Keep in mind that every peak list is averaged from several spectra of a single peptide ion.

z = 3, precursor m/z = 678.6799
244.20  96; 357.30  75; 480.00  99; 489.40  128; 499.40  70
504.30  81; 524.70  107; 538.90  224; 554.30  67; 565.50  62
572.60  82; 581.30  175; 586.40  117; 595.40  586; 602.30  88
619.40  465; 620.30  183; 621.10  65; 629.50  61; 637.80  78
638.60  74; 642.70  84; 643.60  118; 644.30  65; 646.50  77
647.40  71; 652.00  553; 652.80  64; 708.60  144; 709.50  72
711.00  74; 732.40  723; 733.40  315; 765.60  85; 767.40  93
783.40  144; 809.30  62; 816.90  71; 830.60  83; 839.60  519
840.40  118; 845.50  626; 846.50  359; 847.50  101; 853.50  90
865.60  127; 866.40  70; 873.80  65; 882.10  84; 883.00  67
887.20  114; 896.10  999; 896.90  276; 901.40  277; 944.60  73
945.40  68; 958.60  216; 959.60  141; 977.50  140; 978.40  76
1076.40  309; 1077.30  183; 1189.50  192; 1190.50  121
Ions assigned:
| m/z | ion |
|---|---|
| 244.20 | y2 +PK |
| 357.30 | y3 +L |
| 504.30 | y4 +F |
| 619.40 | y5 +D |
| 732.40 | y6 +L |
| 845.50 | y7 +L |
| 958.60 | y8 +I |
| 480.00 | y8(2+) |
| 644.30 | y11(2+) +DDV |
| 977.50 | b8 |
| 489.40 | b8(2+) |
| 1076.40 | b9 +V |
| 538.90 | b9(2+) |
| 1189.50 | b10 +I |
| 595.40 | b10(2+) |
| 652.00 | b11(2+) +L |
| 708.60 | b12(2+) +L |
| 839.60 | b14(2+) +DF |
| 896.10 | b15(2+) +L |
| 944.60 | b16(2+) +P |
| 602.30 | y5-NH3 |
| 586.40 | b10-H2O(2+) |
| 830.60 | b14-H2O(2+) |
| 620.30 | y5 iso1 |
| 733.40 | y6 iso1 |
| 846.50 | y7 iso1 |
| 959.60 | y8 iso1 |
| 978.40 | b8 iso1 |
| 1077.30 | b9 iso1 |
| 1190.50 | b10 iso1 |
Rank 1: IHYEGM(ox)DDVILLDFLPK
ID confidence: 99%
Mods: oxidation on M6; Formula: C94H144N20O28S; Monoisotopic mass: 2033.0180 Da; Backbone bonds with an ion: 10 of 16; Protein match: (S)-ureidoglycine aminohydrolase (allE, P75713); Organism: Escherichia coli; Order not shown by the fragments: I1-M6

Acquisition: Origin (species): Escherichia coli. The method of fragmentation was CID. Fragment tolerance: 0.5 m/z.